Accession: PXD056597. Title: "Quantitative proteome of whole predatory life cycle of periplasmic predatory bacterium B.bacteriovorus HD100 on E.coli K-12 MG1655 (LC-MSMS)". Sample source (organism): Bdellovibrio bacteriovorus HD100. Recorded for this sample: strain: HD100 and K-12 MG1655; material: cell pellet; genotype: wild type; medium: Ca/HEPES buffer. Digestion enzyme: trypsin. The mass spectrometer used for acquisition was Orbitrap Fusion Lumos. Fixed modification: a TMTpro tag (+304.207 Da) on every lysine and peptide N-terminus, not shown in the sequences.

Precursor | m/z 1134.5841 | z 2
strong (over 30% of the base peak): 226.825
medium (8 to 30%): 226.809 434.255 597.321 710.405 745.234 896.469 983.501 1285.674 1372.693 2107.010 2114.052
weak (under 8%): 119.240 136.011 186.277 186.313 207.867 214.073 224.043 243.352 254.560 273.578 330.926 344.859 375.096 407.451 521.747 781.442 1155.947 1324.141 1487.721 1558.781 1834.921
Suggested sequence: EYLADSPANNGAVATMAIR (prob. 0.90)
Calculated mass: 2267.1541 Da | Intensity explained: 37% | Bonds covered: 6 of 18 | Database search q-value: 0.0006 | Organism: Bdellovibrio bacteriovorus | Neutral mass: 2267.154 Da | Order not shown by the fragments: P7-R19
Identified fragments:
1285.674	y13
1372.693	y14
1487.721	y15
1558.781	y16
1834.921	y18
434.255	b1
597.321	b2
710.405	b3
781.442	b4
896.469	b5
983.501	b6